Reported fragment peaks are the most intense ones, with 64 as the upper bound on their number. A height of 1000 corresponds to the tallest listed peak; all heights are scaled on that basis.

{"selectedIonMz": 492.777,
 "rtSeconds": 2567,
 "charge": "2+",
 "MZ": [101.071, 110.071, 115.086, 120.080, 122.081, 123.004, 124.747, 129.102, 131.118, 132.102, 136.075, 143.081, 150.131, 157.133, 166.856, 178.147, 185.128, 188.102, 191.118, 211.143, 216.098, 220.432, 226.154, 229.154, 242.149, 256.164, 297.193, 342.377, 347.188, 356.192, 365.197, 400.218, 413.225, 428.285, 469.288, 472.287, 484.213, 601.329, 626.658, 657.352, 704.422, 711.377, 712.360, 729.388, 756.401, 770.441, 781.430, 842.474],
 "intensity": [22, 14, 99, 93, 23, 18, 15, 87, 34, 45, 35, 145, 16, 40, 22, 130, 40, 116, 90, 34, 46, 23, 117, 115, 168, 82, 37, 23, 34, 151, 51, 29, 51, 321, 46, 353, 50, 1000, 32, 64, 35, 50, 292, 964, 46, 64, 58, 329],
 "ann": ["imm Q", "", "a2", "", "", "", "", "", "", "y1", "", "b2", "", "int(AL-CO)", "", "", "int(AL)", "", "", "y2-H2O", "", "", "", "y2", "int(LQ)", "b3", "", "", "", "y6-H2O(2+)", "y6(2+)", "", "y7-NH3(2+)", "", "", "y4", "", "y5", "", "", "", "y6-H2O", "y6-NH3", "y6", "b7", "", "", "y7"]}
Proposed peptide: AALQESRPL [0.99]
Modifications: none
Chemical formula: C42H73N13O14
Monoisotopic mass: 983.5400 Da
Intensity explained: 71%
From protein: Exopolyphosphatase PRUNE1 (PRUNE1, Q86TP1)
Species: Homo sapiens
Precursor neutral mass: 983.539 Da
Residues whose order the peaks leave open: S6-R7

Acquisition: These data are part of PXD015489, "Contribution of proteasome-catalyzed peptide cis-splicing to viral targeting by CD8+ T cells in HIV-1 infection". Sample organism: Homo sapiens. Sample conditions: strain: CD4.221 HLA-C*03:03 transfectant; material: B cell line cells; treatment: HIV-1 NL4-3 infection; extract: HLA class I-bound peptides (W6/32 immunoprecipitation). Digestion: none; peptides measured without protease treatment. Acquired on Orbitrap Fusion Lumos.